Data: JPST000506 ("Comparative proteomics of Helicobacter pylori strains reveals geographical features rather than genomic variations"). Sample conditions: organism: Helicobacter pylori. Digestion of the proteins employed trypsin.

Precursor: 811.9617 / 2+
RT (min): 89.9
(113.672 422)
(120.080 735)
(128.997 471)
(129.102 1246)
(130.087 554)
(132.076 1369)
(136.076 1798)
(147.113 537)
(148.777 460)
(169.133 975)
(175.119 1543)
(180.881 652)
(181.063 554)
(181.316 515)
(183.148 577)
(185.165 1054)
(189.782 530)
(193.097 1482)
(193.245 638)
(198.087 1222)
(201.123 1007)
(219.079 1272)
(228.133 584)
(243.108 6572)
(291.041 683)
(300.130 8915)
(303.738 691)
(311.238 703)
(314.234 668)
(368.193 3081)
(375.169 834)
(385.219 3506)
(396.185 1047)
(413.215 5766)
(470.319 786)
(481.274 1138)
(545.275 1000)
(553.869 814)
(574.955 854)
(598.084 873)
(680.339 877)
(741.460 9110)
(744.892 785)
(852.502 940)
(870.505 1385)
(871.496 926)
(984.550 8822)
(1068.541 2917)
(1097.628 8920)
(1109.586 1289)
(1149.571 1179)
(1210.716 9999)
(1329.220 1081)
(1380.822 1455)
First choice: (cam)-GQGIIINEPSIVAVR - medium
Observed mass: 1621.909 Da
Annotation: {"175.12": "y1", "201.12": "int(SI)", "228.13": "int(IN)", "243.11": "b2", "300.13": "b3", "385.22": "a4", "396.19": "b4-NH3", "413.22": "b4", "741.46": "y7", "852.50": "y8-H2O", "870.51": "y8", "984.55": "y9", "1097.63": "y10", "1210.72": "y11", "1380.82": "y13"}